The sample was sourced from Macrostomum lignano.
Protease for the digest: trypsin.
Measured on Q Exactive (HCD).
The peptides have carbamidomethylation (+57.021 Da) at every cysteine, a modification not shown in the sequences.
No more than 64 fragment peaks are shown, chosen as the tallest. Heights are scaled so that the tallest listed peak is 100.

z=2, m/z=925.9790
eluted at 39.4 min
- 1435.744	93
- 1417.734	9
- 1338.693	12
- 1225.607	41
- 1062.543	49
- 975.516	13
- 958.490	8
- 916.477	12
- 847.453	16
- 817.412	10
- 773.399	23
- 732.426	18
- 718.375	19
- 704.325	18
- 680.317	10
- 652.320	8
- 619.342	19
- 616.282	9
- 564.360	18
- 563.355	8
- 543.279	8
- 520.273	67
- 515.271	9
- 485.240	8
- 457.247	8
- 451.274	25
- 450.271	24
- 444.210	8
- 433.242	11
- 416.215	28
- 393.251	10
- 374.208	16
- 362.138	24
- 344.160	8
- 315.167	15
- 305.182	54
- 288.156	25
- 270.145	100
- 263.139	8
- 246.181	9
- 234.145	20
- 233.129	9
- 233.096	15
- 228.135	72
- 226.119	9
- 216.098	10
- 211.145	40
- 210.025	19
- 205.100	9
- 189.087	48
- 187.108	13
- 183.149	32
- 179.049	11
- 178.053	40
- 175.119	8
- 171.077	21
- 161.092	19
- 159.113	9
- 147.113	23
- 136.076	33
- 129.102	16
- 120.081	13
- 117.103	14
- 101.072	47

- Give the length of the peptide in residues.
  17 residues long.

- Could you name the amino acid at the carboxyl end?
  Lysine (K)

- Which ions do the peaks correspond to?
  y1 +K (147.113), y2 +S (234.145), y3 +A (305.182), y4 +Q (433.242), y5 +S (520.273), y6 +V (619.342), y7 +L (732.426), y8 +D (847.453), y9 +Q (975.516), y10 +S (1062.543), y11 +Y (1225.607), y12 +L (1338.693), y13 +P (1435.744), y13²⁺ (718.375), b2 +TS (189.087), b3 +V (288.156), b4 +Q (416.215), y1-H2O (129.102), y9-NH3 (958.490), y13-H2O (1417.734), y14-H2O²⁺ (773.399), b2-H2O (171.077), b3-H2O (270.145), a2 (161.092), internal-SV-CO (159.113), internal-PL-CO (183.149), internal-SV (187.108), internal-PL (211.145), internal-SQ (216.098), internal-QP (226.119), internal-VQ (228.135), internal-SVQ (315.167), internal-PLY (374.208), internal-SQDL (444.210), internal-PLYSQD (704.325), immonium Q (101.072), immonium Y (136.076)

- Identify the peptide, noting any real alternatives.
  - TSVQPLYSQDLVSQASK | 99%